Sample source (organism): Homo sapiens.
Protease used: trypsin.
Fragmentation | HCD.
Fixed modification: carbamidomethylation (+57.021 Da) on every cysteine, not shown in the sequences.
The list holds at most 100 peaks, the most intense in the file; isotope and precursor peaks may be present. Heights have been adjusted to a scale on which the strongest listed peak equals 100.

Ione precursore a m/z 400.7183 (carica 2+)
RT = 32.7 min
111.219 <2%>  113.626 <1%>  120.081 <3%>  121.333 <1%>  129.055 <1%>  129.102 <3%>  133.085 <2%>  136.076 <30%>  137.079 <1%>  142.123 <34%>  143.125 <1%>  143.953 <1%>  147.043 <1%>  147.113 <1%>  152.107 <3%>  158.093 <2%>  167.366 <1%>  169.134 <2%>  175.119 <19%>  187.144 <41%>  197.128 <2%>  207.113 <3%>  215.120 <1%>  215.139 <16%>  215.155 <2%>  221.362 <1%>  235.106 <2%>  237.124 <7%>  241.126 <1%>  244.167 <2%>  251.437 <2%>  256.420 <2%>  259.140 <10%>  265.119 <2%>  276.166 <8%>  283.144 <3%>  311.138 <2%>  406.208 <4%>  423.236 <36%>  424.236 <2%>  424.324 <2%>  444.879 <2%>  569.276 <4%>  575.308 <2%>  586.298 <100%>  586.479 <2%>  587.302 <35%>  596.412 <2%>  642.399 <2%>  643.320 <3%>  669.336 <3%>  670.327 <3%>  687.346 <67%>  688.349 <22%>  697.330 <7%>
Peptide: ITYFTR
Reliability: 99%
Monoisotopic mass: 799.4228 Da | Error: -1.0 ppm | Explained intensity: 81% | Protein: Serine/threonine-protein kinase PLK4 (PLK4, O00444) | Position in protein: 703-708 | Order not shown by the fragments: none
Fragment annotation: 586.30 [y4]; 687.35 [y5]; 187.14 [a2]; 423.24 [y3]; 587.30 [y4 13C]; 136.08 [immonium Y]; 688.35 [y5 13C]; 175.12 [y1]; 215.14 [b2]; 259.14 [y2-NH3]; 276.17 [y2]; 237.12 [int. TY-CO]; 406.21 [y3-NH3]; 569.28 [y4-NH3]; 120.08 [immonium F]; 669.34 [y5-H2O]; 283.14 [int. YF-CO]; 311.14 [int. YF]; 158.09 [y1-NH3]; 424.24 [y3 13C]; 265.12 [int. TY]; 197.13 [b2-H2O]; 137.08 [immonium Y 13C]